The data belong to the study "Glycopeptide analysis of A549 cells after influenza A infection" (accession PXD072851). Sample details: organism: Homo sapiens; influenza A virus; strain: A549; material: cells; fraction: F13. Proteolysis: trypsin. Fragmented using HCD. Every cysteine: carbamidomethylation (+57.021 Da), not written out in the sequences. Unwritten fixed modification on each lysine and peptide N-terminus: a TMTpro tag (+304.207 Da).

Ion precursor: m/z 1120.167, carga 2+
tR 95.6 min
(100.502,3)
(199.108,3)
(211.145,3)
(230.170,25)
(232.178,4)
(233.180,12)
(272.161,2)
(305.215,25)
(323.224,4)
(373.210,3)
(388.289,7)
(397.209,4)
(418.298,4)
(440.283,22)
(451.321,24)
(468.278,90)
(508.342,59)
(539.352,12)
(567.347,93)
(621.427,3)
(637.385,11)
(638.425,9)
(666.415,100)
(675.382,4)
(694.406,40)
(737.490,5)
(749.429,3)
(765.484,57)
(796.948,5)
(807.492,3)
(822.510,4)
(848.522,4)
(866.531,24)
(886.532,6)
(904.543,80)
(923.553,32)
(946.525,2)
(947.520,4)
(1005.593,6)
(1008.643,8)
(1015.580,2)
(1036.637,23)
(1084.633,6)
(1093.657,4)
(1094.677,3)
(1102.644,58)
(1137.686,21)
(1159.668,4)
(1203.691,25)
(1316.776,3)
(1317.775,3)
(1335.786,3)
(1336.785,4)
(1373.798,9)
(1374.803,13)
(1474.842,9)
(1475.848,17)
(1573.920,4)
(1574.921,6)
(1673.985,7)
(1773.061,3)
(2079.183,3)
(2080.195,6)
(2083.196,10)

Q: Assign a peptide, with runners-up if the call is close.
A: {"YVVVTGITPTPLGEGK": "confident, 99%"}

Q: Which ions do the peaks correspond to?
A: 199.108: internal-TP; 211.145: internal-PL; 272.161: internal-TGI; 305.215: whole tag; 373.210: internal-TGIT; 397.209: internal-TPTP; 440.283: a1; 451.321: y1; 468.278: b1; 508.342: y2; 539.352: a2; 567.347: b2; 637.385: y3; 638.425: a3; 666.415: b3; 694.406: y4; 737.490: a4; 765.484: b4; 807.492: y5; 848.522: b5-H2O; 866.531: b5; 886.532: y15(2+); 904.543: y6; 923.553: b6; 1005.593: y7; 1008.643: a7; 1036.637: b7; 1084.633: y8-H2O; 1102.644: y8; 1137.686: b8; 1203.691: y9; 1316.776: y10; 1317.775: b10-H2O; 1335.786: b10; 1336.785: b10 M+1; 1373.798: y11; 1374.803: y11 M+1; 1474.842: y12; 1573.920: y13; 1574.921: y13 M+1

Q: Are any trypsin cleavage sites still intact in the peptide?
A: Missed cleavages: none.